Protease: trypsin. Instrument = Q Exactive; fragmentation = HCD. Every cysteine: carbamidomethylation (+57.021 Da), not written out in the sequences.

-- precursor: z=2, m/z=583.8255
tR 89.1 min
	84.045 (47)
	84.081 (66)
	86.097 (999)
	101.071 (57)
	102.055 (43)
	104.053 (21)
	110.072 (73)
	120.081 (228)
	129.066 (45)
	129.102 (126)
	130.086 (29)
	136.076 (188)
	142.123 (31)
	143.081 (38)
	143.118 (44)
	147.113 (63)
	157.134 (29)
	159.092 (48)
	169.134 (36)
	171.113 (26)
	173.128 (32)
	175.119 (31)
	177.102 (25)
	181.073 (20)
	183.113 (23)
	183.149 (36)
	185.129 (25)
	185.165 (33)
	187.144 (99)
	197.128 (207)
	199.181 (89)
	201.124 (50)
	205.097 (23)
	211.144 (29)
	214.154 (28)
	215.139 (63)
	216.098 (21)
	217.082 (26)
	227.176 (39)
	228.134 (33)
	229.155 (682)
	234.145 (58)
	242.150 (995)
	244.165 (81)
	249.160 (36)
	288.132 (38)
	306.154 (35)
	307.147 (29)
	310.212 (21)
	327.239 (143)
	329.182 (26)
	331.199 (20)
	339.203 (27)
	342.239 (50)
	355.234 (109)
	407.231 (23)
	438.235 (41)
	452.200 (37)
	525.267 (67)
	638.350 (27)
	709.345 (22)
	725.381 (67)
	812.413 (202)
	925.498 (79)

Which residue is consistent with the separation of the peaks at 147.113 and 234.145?
Gap of 87.032 observed, consistent with residue mass 87.032 for serine (S).

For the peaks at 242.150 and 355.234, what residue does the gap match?
The gap is 113.084, which matches leucine or isoleucine (L/I), residue mass 113.084.

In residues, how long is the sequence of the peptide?
12 amino acid residues.

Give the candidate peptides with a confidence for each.
GALLSSISGFSK
Reliability: confident, 99%

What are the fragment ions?
| m/z | ion |
|---|---|
| 86.097 | imm. L/I |
| 242.150 | b3 |
| 120.081 | imm. F |
| 812.413 | y8 |
| 327.239 | a4 |
| 129.102 | y1-H2O |
| 355.234 | b4 |
| 199.181 | int LL-CO |
| 925.498 | y9 |
| 725.381 | y7 |
| 525.267 | y5 |
| 84.081 | imm. K-NH3 |
| 147.113 | y1 |
| 234.145 | y2 |
| 101.071 | a2 |
| 201.124 | int LS |
| 129.066 | b2 |
| 438.235 | y4 |
| 227.176 | int LL |
| 173.128 | int LS-CO |
| 157.134 | int AL-CO |
| 130.086 | y1-NH3 |
| 214.154 | a3 |
| 638.350 | y6 |
| 185.129 | int AL |
| 177.102 | int GF-CO |
| 183.113 | int LS-H2O |
| 205.097 | int GF |

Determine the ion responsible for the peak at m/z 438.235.
At m/z 438.235: y4, corresponding to the last 4 residues (GFSK), charge 1+.

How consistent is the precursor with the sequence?
Using the theoretical m/z of 583.8244, one obtains an error of +1.8 ppm.

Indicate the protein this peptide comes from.
PX domain-containing protein kinase-like protein (NEMVEDRAFT_v1g228135, A7RJF7), residues 496 to 507.